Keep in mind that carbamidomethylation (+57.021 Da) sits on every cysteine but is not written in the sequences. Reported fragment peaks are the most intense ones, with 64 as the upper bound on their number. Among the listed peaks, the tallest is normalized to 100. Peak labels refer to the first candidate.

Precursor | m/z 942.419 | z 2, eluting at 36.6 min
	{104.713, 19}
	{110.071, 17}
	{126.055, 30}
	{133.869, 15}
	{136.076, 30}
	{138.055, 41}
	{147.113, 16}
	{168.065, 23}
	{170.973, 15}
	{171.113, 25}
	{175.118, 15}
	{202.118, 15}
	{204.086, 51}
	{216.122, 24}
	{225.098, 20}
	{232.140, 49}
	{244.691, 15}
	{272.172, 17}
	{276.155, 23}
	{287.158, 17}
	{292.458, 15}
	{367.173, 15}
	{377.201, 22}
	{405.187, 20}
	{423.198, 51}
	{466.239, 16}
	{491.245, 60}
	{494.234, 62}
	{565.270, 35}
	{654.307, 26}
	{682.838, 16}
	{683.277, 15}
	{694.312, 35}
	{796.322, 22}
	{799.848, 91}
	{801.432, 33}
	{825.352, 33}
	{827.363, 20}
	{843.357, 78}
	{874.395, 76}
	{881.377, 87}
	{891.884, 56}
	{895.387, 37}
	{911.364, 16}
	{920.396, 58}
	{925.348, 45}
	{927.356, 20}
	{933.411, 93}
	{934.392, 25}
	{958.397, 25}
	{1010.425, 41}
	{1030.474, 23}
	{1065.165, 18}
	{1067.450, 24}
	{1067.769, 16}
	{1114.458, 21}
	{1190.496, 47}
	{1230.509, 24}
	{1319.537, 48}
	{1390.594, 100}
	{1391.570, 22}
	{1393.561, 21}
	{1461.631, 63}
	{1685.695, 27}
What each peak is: imm(H) at 110.071; imm(Y) at 136.076; y1 at 147.113; a2 at 171.113; int(SH) at 225.098; y2 at 276.155; int(SHAA) at 367.173; y3 at 377.201; b4-H2O at 405.187; b4 at 423.198; a5 at 466.239; y4 at 491.245; b5 at 494.234; b6 at 565.270; y5 at 654.307; b7 at 694.312; b15-NH3²⁺ at 796.322; y14²⁺ at 799.848; y15²⁺ at 843.357; y7 at 874.395; y16²⁺ at 891.884; b9 at 911.364; precursor-H2O²⁺ at 933.411; b10 at 1010.425; y9 at 1030.474; b11 at 1067.450; y10 at 1190.496; b12 at 1230.509; y11 at 1319.537; y12 at 1390.594; b13 at 1393.561; y13 at 1461.631; y15 at 1685.695
Best match: TPSHAAECGVGYYNTEK (99%)
Modifications: only the fixed ones
Chemical formula: C80H118N22O29S
Monoisotopic mass: 1882.8156 Da
Bonds covered: 16 of 16
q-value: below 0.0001
Source protein: Beta-amylase (AXG93_4346s1230, A0A176WRX4)
Location: 302-318
Organism: Marchantia polymorpha
Measured neutral mass: 1882.823 Da

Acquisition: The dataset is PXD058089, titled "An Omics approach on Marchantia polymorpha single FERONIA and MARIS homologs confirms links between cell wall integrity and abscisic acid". Sample species: Marchantia polymorpha. The sample: run type: fraction series; material: thallus with rhizoids; pooled conditions: Tak-1, Tak-2, Mpfer-1, Mpmri-1; extract: strong cation exchange fractionation; fraction: SCX fraction 8. The proteins underwent trypsin digestion. Fragmentation: HCD; instrument: Q Exactive Plus.